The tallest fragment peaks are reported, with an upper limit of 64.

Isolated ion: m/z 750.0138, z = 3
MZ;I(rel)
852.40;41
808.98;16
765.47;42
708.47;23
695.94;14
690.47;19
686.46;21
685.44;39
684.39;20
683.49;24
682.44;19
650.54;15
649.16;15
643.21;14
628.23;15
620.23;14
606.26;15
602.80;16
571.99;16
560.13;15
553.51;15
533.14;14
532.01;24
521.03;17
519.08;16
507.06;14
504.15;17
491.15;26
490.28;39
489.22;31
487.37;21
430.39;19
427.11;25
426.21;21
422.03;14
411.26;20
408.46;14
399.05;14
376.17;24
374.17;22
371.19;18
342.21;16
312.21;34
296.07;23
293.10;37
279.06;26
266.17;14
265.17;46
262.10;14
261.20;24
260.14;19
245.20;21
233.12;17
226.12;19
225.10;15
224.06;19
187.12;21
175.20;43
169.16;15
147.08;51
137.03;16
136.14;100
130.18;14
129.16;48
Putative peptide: none found
Precursor neutral mass: 2247.020 Da

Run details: Sample from Mus musculus. Acquisition was done on Orbitrap Fusion Lumos. MS2 resolution: low (0.5 m/z tolerance).